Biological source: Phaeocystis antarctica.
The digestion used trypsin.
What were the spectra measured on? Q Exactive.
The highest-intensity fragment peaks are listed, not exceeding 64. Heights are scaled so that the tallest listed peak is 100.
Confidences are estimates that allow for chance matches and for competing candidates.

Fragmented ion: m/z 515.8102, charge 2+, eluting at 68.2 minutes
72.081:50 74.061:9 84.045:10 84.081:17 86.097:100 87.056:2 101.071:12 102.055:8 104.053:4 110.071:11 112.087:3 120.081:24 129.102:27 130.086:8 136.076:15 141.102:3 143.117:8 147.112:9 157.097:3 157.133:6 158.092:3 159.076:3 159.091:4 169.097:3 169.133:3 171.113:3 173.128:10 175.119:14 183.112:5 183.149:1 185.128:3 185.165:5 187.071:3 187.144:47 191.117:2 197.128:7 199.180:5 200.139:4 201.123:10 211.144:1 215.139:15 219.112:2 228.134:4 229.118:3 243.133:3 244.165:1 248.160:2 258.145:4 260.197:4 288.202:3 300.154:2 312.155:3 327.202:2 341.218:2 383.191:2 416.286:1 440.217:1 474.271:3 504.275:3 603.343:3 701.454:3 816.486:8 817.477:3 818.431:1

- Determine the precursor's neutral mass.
  1029.606 Da, found by subtracting 1.00728 from the m/z and multiplying the difference by 2.

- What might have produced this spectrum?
  1. TLDALTGVLK	very strong

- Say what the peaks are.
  [(72.081, "Imm-V"), (74.061, "a1"), (84.081, "Imm-K-NH3"), (86.097, "Imm-L/I"), (129.102, "y1-H2O"), (130.086, "y1-NH3"), (147.112, "y1"), (157.097, "int GV"), (157.133, "int AL-CO"), (159.076, "int TG"), (185.128, "int AL"), (187.071, "int DA"), (187.144, "a2"), (197.128, "b2-H2O"), (201.123, "int LD-CO"), (215.139, "b2"), (229.118, "int LD"), (258.145, "int TGV"), (260.197, "y2"), (300.154, "int LDA"), (312.155, "b3-H2O"), (383.191, "b4-H2O"), (416.286, "y4"), (701.454, "y7"), (816.486, "y8")]

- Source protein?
  Uncharacterized protein (PANT1444_LOCUS2312, A0A7S0E0D3), residues 135 to 144.